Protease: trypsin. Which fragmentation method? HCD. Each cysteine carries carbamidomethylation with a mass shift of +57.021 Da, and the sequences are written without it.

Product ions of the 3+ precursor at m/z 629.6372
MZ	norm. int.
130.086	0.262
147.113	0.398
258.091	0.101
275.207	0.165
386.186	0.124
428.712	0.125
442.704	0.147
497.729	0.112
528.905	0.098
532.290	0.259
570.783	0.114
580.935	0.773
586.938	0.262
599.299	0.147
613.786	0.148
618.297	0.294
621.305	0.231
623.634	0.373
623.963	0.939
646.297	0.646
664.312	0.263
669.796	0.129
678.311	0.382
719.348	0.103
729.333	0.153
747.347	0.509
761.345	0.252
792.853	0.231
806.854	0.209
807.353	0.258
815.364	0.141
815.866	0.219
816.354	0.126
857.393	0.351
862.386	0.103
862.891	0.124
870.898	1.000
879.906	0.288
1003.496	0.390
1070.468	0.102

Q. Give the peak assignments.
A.
  147.113 y1
  275.207 y2
  532.290 y4
  1003.496 y8
  570.783 y9^2
  621.305 y10^2
  646.297 b5
  747.347 b6
  442.704 b7^2
  1070.468 b9
  613.786 b10^2
  678.311 b11^2
  806.854 b13^2
  870.898 b14^2
  130.086 y1-17
  857.393 y14-17^2
  669.796 b11-17^2
  862.386 b14-17^2
  719.348 a6
  623.634 prec-18^3
  623.963 prec-17^3
  258.091 PC internal
  386.186 PCK internal
  807.353 b13^2 13C
  862.891 b14-17^2 13C

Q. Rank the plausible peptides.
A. RCLSETHGEREPCKK
Confidence: 99%
Lower-ranked matches: none close

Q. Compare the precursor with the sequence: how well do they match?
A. The error is +0.6 ppm, given a calculated m/z of 629.6368.

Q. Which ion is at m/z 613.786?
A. m/z 613.786, ion b10^2, the first 10 residues (RCLSETHGER), charge 2+.